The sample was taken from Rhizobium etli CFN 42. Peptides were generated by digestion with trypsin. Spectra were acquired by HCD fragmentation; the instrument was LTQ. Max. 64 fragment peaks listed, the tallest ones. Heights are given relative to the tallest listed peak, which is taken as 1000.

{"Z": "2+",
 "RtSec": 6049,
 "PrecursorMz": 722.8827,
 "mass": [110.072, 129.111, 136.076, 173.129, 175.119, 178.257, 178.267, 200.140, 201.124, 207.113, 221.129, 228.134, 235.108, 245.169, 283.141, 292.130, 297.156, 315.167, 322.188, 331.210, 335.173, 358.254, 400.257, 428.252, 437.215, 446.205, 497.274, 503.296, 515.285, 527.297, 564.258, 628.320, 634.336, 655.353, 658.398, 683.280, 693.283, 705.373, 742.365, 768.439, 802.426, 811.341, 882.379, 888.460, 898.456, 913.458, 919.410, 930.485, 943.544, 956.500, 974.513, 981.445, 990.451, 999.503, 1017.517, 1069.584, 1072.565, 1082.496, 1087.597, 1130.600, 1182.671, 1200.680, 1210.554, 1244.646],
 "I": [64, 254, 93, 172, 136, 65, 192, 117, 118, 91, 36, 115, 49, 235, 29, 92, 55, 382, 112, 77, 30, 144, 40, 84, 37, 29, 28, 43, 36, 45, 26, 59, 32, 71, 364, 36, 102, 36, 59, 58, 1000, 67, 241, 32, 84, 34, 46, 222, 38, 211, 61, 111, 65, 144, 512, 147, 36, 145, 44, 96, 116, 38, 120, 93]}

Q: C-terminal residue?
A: Arginine [R].

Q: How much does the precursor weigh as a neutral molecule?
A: Neutral mass = 2 × (m/z − 1.00728) = 1443.751 Da.

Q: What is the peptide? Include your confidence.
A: SINLSQPAMSAAVR
Match probability: 99%
Alternative assignments: nothing close

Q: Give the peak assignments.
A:
173.129: a2
175.119: y1
200.140: int IN-CO
201.124: b2
228.134: int IN
297.156: b3-H2O
315.167: b3
400.257: a4
428.252: b4
497.274: b5-H2O
503.296: y5
515.285: b5
634.336: y6
705.373: y7
802.426: y8
913.458: y9-NH3
930.485: y9
999.503: y10-H2O
1017.517: y10
1130.600: y11
1244.646: y12

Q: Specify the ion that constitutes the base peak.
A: That's y8 at m/z 802.426, in other words the last 8 residues (PAMSAAVR), charge 1+.

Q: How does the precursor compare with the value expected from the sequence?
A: Compared with the calculated m/z (722.8825), the error amounts to +0.3 ppm.

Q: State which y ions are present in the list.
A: y1, y5, y6, y7, y8, y9, y10, y11 and y12.